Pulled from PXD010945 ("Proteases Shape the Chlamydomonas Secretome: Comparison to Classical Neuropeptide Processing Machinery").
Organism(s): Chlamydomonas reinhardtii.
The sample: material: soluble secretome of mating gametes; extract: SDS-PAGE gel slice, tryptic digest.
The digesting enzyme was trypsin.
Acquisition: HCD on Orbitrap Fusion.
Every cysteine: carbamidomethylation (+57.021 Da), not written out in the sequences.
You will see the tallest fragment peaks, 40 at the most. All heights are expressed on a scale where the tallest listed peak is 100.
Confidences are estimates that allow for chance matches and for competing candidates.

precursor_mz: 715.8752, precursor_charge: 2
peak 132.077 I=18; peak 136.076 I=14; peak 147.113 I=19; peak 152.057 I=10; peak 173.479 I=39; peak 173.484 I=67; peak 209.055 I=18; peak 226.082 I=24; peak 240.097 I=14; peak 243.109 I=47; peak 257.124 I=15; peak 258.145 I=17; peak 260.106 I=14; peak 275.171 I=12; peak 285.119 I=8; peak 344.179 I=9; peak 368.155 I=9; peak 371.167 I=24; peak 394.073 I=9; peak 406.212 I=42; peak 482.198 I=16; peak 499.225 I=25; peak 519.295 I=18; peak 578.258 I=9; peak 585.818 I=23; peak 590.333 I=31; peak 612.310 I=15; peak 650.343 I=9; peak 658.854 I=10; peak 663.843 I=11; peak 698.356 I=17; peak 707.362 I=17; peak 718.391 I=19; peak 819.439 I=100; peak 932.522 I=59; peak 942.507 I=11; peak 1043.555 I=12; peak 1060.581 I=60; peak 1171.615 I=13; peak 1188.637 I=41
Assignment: NQQQITQALMQK - very high
Modifications: none
Calculated monoisotopic mass: 1429.7347 Da
Bonds covered: 11 of 11
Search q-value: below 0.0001
Protein: Uncharacterized protein (CHLRE_06g298350v5, A8IP37)
Protein positions: 322-333
Order not fixed by the main ion series: none
Annotation:
* 147.113 = y1
* 226.082 = b2-NH3
* 243.109 = b2
* 257.124 = int(QQ)
* 258.145 = y2-NH3
* 260.106 = int(MQ)
* 275.171 = y2
* 371.167 = b3
* 406.212 = y3
* 482.198 = b4-NH3
* 499.225 = b4
* 519.295 = y4
* 585.818 = y10-H2O²⁺
* 590.333 = y5
* 612.310 = b5
* 650.343 = y11-NH3²⁺
* 658.854 = y11²⁺
* 707.362 = prec-NH3²⁺
* 718.391 = y6
* 819.439 = y7
* 932.522 = y8
* 1043.555 = y9-NH3
* 1060.581 = y9
* 1171.615 = y10-NH3
* 1188.637 = y10